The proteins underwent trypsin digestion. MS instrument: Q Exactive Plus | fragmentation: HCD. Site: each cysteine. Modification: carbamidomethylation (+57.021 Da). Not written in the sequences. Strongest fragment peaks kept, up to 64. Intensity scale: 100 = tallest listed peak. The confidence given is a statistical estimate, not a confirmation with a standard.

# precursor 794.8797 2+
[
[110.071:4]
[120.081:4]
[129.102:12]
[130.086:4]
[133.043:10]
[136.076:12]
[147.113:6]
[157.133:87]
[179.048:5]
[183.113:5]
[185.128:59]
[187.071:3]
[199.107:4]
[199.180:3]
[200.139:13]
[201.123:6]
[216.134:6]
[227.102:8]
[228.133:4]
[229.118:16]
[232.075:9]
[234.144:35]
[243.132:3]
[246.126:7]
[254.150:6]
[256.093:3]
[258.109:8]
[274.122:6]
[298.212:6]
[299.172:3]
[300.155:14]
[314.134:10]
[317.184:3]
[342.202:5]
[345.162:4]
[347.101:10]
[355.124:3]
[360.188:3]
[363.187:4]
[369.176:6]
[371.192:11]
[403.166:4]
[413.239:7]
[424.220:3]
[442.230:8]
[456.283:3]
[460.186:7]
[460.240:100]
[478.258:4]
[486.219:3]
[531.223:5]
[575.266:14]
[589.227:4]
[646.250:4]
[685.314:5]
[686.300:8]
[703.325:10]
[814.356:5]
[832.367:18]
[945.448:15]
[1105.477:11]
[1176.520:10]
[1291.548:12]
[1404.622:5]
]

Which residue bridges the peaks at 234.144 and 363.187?
The spacing comes out at 129.043. That corresponds to glutamate (E), residue mass 129.043.

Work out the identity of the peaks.
- y1-H2O, 129.10
- y1-NH3, 130.09
- Imm-C(cam), 133.04
- y1, 147.11
- a2, 157.13
- b2, 185.13
- internal-DA, 187.07
- internal-PE-CO, 199.11
- internal-LD-CO, 201.12
- y2-H2O, 216.13
- internal-PE, 227.10
- internal-LD, 229.12
- internal-AC, 232.08
- y2, 234.14
- internal-LE, 243.13
- internal-CL-CO, 246.13
- internal-EQ, 258.11
- internal-CL, 274.12
- b3, 298.21
- internal-LDA, 300.16
- internal-PES, 314.13
- internal-ILD, 342.20
- internal-DAC, 347.10
- y3, 363.19
- internal-LEQ, 371.19
- internal-CLE, 403.17
- b4, 413.24
- y4-H2O, 442.23
- internal-LDAC, 460.19
- y4, 460.24
- internal-LEQD, 486.22
- internal-CLEQ, 531.22
- y5, 575.27
- y6-H2O, 685.31
- y6-NH3, 686.30
- y6, 703.33
- y7-H2O, 814.36
- y7, 832.37
- y8, 945.45
- y9, 1105.48
- y10, 1176.52
- y11, 1291.55
- y12, 1404.62

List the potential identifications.
AILDACLEQDPESK, almost certain

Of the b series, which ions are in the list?
b2, b3 and b4.

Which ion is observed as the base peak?
m/z 460.240 represents y4, namely the last 4 residues (PESK), charge 1+.